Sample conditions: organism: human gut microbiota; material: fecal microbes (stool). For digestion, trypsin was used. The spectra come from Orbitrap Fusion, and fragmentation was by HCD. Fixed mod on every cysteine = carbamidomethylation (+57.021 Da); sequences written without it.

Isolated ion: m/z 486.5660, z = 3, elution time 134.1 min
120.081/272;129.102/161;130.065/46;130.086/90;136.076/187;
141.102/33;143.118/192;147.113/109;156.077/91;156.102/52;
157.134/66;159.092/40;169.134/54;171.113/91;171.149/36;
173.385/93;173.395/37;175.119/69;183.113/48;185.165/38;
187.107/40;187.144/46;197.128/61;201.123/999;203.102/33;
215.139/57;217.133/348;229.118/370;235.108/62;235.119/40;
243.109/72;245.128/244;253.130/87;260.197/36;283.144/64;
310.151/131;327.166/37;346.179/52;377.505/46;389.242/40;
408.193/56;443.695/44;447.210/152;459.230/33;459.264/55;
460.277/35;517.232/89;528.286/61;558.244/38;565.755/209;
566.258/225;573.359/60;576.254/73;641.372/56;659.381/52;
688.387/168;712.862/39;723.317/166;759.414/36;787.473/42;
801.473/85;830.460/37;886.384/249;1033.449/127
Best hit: DIVPFYFEHGPH
Estimated probability: 0.99
Other contenders: none close
Formula: C71H92N16O18 | Mass error: -0.9 ppm | Bond coverage: 10 of 11 | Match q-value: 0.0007 | Neutral mass: 1456.676 Da | Cleavage: one end was not made by the enzyme | Residues the ladder does not order: D1-I2
Ions assigned:
201.123 → a2
229.118 → b2
217.133 → int. PF-CO
120.081 → Imm-F
886.384 → y7
245.128 → int. PF
566.258 → y9++ isotope
565.755 → y9++
136.076 → Imm-Y
723.317 → y6
447.210 → y4
310.151 → y3
1033.449 → y8
156.077 → y1
517.232 → y8++
253.130 → y2
576.254 → y5
197.128 → int. VP
408.193 → int. PFY
169.134 → int. VP-CO
377.505 → y9+++
443.695 → y7++
235.119 → y2-H2O
558.244 → y5-H2O